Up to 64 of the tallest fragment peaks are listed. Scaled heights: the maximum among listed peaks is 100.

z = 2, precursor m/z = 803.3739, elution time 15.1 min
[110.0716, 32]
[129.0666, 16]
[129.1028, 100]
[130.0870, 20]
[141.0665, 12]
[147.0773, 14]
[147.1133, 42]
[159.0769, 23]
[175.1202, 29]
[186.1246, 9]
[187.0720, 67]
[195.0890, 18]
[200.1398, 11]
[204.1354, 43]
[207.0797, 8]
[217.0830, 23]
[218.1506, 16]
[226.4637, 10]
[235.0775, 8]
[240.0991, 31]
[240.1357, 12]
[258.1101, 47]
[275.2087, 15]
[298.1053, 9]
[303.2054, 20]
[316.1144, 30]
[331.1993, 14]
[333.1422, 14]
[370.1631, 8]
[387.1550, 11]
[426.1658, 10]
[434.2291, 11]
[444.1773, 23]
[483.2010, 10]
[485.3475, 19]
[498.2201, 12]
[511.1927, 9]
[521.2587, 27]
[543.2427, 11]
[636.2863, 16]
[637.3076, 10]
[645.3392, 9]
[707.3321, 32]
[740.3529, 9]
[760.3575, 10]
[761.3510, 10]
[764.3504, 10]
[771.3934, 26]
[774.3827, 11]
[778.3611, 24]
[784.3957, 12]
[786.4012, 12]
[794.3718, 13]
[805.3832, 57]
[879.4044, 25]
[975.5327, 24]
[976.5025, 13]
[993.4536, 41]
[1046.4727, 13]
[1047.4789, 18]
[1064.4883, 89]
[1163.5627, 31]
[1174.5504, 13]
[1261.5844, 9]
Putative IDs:
- AGEEDEPTGFNKPSK (prob. 90%)
Chemical formula: C68H104N18O27 | Calculated mass: 1604.7318 Da | Precursor mass error: +0.9 ppm | Explained intensity: 23% | Cleavages seen: 6 of 14 | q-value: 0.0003 | Measured neutral mass: 1604.733 Da | Order not shown by the fragments: A1-G2, D5-E6, P7-K12, P13-S14
Fragment assignments: 147.1133: y1, 331.1993: y3, 975.5327: y9, 129.0666: b2, 258.1101: b3, 387.1550: b4, 129.1028: y1-H2O, 130.0870: y1-NH3, 240.0991: b3-H2O, 794.3718: parent-H2O^2+
Apparently also in the isolation window: GEEQVANTAADSSEAK/2 at m/z 803.86, with 187.0720: b2, 218.1506: y2, 316.1144: b3, 434.2291: y4, 444.1773: b4, 521.2587: y5, 543.2427: b5, 636.2863: y6, 778.3611: y8, 993.4536: y10, 1064.4883: y11, 1163.5627: y12

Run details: Protease used: trypsin. Fragmentation type: HCD.